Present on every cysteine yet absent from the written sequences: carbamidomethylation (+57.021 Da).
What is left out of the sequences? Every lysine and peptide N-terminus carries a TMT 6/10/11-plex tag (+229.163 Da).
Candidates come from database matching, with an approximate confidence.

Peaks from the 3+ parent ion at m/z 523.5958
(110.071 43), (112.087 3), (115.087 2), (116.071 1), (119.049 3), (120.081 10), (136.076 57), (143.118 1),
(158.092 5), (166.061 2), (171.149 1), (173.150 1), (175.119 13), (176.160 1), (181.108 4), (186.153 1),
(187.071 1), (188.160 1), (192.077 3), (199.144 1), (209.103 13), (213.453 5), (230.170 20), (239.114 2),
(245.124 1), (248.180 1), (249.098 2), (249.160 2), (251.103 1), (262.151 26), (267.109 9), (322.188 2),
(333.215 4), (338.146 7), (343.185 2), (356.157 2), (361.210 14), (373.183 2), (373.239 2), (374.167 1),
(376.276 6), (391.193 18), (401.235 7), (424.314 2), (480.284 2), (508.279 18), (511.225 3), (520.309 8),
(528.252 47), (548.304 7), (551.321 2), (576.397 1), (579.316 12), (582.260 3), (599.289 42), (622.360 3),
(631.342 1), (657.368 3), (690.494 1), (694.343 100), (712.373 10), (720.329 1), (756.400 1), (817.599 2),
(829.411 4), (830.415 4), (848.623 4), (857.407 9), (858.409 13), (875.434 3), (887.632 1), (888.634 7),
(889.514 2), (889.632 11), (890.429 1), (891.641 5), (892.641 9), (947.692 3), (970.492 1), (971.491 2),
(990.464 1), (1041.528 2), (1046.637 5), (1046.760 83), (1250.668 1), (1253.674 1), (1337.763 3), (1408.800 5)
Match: MFADYLAHESR (almost certain)
Modified residues: only the fixed ones
Chemical formula: C67[13C]4H106N17[15N]O20S
Monoisotopic mass: 1567.7656 Da
Precursor error: -0.0 ppm
Bonds covered: 10 of 10
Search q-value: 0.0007
Measured neutral mass: 1567.766 Da
Order not shown by the fragments: none
Peak annotations: 110.071 (Imm-H); 112.087 (Imm-R-NH3); 120.081 (Imm-F); 136.076 (Imm-Y); 158.092 (y1-NH3); 175.119 (y1); 181.108 (internal AH-CO); 187.071 (internal AD); 209.103 (internal AH); 230.170 (whole tag); 239.114 (internal HE-CO); 245.124 (y2-NH3); 249.098 (internal HE-H2O); 262.151 (y2); 267.109 (internal HE); 322.188 (internal LAH); 333.215 (a1); 338.146 (internal AHE); 361.210 (b1); 373.183 (y3-H2O); 374.167 (y3-NH3); 391.193 (y3); 480.284 (a2); 508.279 (b2); 511.225 (y4-NH3); 528.252 (y4); 551.321 (a3); 579.316 (b3); 582.260 (y5-NH3); 599.289 (y5); 694.343 (b4); 712.373 (y6); 829.411 (a5); 857.407 (b5); 858.409 (y7-NH3); 875.434 (y7); 970.492 (b6); 990.464 (y8); 1041.528 (b7)

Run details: Organism of origin: Homo sapiens. Experimental condition: material: esophageal biopsy; multiplexed: Barrett's esophagus, paired adjacent normal and non-Barrett's control biopsies. Digested with trypsin. Measurements were performed with Q Exactive HF-X as the instrument. Processing: isotope clusters collapsed and converted to charge 1; other peaks left as measured.